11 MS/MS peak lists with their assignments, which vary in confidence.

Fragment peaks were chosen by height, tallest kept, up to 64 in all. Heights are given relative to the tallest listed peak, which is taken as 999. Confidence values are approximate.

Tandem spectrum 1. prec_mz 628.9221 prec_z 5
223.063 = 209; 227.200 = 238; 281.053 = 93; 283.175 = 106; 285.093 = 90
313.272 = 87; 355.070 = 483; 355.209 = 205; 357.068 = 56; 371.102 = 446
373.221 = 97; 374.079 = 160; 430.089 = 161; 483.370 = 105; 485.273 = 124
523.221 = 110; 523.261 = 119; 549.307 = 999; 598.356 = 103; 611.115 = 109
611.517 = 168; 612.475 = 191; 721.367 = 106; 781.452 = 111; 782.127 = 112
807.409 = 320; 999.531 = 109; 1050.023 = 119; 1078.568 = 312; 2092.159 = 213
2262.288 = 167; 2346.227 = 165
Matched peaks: no ion series assigned
Top hit: no confident match

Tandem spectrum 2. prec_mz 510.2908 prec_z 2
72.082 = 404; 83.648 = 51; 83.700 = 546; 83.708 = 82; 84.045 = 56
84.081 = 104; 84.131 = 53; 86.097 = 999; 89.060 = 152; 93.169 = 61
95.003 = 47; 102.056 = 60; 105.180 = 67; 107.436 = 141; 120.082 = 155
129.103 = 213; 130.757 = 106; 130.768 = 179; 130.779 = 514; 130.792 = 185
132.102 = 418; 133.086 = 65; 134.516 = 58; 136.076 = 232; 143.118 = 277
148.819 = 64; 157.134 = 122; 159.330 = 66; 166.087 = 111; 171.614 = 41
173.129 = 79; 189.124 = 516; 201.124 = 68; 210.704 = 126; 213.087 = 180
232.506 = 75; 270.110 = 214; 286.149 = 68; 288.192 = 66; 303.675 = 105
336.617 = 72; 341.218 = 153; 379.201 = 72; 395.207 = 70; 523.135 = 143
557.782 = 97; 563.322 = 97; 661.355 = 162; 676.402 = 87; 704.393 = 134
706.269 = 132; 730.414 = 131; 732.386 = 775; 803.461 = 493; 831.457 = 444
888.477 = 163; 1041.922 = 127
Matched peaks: no ion series assigned
Top hit: none found

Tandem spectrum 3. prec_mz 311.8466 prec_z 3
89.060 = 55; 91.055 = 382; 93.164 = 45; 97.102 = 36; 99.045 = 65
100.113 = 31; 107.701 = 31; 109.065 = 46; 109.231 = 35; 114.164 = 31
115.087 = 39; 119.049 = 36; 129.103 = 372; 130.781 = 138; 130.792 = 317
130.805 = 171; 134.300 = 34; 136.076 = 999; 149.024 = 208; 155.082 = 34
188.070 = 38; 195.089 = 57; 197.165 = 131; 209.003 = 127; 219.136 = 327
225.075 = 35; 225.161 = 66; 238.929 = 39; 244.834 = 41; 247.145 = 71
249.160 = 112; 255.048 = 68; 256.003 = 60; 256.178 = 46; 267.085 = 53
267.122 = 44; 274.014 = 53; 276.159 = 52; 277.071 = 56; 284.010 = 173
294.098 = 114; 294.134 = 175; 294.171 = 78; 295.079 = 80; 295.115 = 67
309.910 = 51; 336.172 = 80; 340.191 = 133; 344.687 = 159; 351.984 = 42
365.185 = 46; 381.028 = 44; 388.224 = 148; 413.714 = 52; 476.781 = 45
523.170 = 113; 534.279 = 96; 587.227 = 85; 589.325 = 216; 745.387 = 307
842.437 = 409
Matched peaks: no ion series assigned
Top hit: none found

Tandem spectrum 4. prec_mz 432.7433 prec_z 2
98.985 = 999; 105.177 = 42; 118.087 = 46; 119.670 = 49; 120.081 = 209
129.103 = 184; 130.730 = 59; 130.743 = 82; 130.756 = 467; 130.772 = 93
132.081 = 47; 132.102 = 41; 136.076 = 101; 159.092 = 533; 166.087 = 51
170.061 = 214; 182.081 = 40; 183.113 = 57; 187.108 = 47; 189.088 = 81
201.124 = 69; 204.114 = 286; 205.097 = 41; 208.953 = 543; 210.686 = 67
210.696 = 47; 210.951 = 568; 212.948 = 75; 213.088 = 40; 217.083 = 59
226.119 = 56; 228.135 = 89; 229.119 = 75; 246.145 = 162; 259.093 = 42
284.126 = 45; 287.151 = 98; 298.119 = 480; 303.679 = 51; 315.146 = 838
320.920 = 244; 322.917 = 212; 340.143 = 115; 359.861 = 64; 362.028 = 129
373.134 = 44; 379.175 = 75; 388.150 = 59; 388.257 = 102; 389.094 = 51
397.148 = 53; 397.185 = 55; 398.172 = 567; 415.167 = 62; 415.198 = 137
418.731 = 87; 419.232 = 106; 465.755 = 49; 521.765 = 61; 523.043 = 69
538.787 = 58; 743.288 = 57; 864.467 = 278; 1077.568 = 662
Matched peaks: no ion series assigned
Top hit: not identified

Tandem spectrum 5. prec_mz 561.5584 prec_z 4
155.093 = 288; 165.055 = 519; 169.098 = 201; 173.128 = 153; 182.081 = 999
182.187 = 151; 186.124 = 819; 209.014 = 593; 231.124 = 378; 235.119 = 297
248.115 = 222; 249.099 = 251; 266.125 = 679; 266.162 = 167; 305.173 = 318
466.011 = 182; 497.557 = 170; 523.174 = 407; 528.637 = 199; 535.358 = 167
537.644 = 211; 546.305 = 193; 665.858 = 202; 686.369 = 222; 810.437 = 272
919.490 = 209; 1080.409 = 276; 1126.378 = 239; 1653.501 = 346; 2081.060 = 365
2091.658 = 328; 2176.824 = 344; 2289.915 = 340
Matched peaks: no ion series assigned
Top hit: not identified

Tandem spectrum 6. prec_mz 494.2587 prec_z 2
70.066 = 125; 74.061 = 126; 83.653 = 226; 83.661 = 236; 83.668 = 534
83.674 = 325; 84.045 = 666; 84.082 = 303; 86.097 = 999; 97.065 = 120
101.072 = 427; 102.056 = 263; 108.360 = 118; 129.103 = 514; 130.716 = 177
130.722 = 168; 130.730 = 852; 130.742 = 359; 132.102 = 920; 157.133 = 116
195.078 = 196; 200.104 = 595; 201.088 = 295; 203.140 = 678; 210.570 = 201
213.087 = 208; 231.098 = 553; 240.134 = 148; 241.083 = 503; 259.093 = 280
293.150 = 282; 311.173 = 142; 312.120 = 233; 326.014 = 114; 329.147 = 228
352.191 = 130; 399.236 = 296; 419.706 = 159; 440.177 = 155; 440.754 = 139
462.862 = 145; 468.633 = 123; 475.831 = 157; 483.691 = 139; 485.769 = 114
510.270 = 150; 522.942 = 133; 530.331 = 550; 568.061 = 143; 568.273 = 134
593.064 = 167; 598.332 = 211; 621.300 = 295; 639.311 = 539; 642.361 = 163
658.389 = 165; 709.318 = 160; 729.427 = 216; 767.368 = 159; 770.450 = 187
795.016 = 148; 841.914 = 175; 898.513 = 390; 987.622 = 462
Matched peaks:
* 132.102 = y1
* 203.140 = y2
* 530.331 = y5
* 658.389 = y6
* 729.427 = y7
* 259.093 = b2
* 241.083 = b2-H2O
* 312.120 = b3-H2O
* 440.177 = b4-H2O
* 568.273 = b5-H2O
* 639.311 = b6-H2O
* 767.368 = b7-H2O
* 419.706 = b8-H2O^2
* 102.056 = a1
* 231.098 = a2
* 329.147 = internal EAQ
* 399.236 = internal AQKA
* 84.045 = imm E-H2O
* 84.082 = imm K-NH3
* 86.097 = imm L/I
* 101.072 = imm Q
Top hit: EEAQKAQAL (0.98)

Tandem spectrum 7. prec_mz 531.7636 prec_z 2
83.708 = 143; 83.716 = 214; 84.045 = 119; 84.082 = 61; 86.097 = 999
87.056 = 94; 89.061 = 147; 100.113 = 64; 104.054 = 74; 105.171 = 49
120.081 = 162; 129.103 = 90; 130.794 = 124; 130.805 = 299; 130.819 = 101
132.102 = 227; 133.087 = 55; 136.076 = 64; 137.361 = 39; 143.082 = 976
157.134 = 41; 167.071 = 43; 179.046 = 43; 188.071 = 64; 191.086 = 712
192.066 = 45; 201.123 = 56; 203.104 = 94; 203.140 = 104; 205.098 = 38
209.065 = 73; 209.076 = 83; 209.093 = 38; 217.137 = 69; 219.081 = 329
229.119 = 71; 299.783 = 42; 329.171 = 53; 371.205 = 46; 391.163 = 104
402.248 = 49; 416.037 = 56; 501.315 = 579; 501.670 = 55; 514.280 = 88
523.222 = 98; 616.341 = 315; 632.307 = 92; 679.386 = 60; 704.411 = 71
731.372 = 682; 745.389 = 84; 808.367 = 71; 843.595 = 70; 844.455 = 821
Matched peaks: no ion series assigned
Top hit: no peptide assigned

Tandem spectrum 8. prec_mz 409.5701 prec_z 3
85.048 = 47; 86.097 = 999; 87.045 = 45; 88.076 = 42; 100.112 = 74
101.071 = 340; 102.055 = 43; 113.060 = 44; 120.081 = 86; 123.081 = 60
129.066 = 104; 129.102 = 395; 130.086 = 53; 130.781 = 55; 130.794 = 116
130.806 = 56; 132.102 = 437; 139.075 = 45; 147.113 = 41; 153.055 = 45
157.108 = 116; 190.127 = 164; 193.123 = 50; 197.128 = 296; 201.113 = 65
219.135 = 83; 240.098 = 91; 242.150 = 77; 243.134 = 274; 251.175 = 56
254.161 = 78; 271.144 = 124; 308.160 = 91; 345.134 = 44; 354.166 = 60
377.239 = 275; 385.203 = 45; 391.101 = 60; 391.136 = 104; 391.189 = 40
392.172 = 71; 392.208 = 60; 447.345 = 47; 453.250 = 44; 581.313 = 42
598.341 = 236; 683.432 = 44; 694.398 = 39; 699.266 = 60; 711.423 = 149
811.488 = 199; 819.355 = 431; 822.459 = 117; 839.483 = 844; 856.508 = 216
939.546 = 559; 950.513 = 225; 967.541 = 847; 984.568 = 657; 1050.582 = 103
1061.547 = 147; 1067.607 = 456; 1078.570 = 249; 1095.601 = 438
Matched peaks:
* 132.102 = y1
* 254.161 = b2
* 598.341 = b5
* 711.423 = b6
* 839.483 = b7
* 967.541 = b8
* 1095.601 = b9
* 242.150 = y2-H2O
* 243.134 = y2-NH3
* 581.313 = b5-NH3
* 694.398 = b6-NH3
* 822.459 = b7-NH3
* 950.513 = b8-NH3
* 1078.570 = b9-NH3
* 683.432 = a6
* 811.488 = a7
* 939.546 = a8
* 1067.607 = a9
* 86.097 = imm L/I
* 101.071 = imm Q
Top hit: RPSTRIQQQL (0.95)

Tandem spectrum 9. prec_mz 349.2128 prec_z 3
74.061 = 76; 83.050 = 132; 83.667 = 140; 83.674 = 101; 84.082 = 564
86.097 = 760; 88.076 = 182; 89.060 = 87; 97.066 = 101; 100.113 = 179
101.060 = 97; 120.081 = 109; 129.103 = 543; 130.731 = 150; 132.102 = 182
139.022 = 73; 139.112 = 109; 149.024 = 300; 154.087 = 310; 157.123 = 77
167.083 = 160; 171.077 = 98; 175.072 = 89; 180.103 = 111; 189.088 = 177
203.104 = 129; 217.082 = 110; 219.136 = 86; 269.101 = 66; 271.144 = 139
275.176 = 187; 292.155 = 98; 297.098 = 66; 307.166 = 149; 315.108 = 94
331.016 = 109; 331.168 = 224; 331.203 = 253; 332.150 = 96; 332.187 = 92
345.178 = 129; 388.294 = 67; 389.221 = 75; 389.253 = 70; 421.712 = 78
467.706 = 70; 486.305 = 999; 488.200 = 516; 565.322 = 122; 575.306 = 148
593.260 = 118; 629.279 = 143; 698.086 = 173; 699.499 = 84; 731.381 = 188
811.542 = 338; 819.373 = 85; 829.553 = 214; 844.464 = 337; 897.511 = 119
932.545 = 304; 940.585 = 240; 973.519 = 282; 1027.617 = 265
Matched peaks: no ion series assigned
Top hit: unidentified

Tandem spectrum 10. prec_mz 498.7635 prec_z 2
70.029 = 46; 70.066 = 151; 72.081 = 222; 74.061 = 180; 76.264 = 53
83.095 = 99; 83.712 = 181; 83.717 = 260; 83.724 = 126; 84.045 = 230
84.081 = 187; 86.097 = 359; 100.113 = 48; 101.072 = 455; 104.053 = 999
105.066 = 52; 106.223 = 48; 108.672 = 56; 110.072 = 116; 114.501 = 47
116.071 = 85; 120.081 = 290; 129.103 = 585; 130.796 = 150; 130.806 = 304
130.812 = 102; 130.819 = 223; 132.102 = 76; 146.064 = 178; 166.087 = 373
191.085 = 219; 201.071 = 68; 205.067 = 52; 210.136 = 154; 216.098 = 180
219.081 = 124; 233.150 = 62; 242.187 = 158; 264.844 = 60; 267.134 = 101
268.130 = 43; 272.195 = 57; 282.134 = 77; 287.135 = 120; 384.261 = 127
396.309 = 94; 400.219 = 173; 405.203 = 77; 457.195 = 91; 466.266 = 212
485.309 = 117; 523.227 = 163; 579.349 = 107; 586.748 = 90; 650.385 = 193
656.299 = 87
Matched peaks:
* 166.087 = y1
* 267.134 = y2
* 466.266 = y4
* 579.349 = y5
* 650.385 = y6
* 219.081 = b2
* 201.071 = b2-H2O
* 191.085 = a2
* 287.135 = internal SQA
* 384.261 = internal ALKA
* 400.219 = internal SQAL
* 74.061 = imm T
* 84.045 = imm Q-NH3
* 84.081 = imm K-NH3
* 86.097 = imm L/I
* 101.072 = imm Q
* 104.053 = imm M
* 120.081 = imm F
Top hit: MSQALKATF (0.98)

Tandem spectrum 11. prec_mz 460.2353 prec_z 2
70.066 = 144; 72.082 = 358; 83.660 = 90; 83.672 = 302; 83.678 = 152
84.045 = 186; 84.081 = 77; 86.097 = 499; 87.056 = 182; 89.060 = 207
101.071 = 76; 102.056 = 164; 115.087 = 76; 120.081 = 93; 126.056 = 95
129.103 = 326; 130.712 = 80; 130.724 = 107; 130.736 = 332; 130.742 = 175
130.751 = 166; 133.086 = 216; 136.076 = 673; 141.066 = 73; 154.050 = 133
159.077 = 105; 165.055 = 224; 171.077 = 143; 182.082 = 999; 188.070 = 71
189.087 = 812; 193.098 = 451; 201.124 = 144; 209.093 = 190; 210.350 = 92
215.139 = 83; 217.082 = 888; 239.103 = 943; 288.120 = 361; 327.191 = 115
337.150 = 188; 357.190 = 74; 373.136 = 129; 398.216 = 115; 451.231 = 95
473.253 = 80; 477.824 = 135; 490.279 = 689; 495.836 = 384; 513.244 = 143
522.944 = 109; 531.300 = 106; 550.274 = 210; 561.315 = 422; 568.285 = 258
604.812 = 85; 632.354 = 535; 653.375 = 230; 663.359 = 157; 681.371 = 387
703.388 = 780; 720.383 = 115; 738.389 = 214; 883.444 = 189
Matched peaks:
* 182.082 = y1
* 239.103 = y2
* 632.354 = y5
* 703.388 = y6
* 217.082 = b2
* 288.120 = b3
* 681.371 = b6
* 738.389 = b7
* 663.359 = b6-H2O
* 720.383 = b7-H2O
* 189.087 = a2
* 653.375 = a6
* 451.231 = parent-H2O^2
* 84.081 = imm K-NH3
* 136.076 = imm Y
Top hit: DTAKKHGY (0.45); alternatively SEAAAPRAF (0.25); alternatively anything else (0.30)

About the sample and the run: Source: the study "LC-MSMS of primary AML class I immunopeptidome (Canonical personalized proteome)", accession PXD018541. Sampled organism(s): Homo sapiens. Take into account that no protease digestion was applied to these peptides. Acquisition was done on Q Exactive HF.